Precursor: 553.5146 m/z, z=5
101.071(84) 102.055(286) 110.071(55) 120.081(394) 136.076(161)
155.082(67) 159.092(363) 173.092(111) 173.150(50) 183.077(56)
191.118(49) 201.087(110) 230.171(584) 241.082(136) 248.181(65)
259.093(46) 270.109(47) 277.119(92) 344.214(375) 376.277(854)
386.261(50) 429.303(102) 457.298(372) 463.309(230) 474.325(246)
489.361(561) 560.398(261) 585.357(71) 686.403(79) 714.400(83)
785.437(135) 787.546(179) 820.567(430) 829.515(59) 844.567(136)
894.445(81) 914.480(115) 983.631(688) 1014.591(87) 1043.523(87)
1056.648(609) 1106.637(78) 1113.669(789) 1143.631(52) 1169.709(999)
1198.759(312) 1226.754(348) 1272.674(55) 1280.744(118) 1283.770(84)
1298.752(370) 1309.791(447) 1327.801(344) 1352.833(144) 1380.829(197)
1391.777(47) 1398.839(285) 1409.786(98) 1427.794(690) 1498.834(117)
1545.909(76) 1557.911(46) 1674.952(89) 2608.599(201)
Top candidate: (tmt)-TVK(tmt)GPDGLTAFEATDNQAIK(tmt) (secure)
Chemical formula: C114[13C]12H206N27[15N]3O38
Intensity explained: 47%
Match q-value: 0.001
What each peak is: 101.071 = immonium Q, 102.055 = immonium E, 120.081 = immonium F, 230.171 = cleaved tag, 270.109 = int. GPD, 376.277 = y1, 489.361 = y2, 560.398 = y3, 787.546 = b3, 844.567 = b4, 1056.648 = b6, 1113.669 = b7, 1198.759 = a8, 1226.754 = b8, 1309.791 = b9-H2O, 1327.801 = b9, 1380.829 = b10-H2O, 1398.839 = b10, 1545.909 = b11, 1674.952 = b12

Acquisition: Sample from Homo sapiens. Experimental condition: strain: iPSC line with NKX2-1 GFP and SFTPC tdTomato reporters; material: iPSC-derived alveolar epithelial type 2 cells; genotype: doxycycline-inducible KRAS G12D in AAVS1; extract: whole proteome; tmt mix: doxycycline vs vehicle. Proteins were subjected to digestion with trypsin. Acquired on Q Exactive HF-X. Note that fragments of known charge are reported as if singly charged.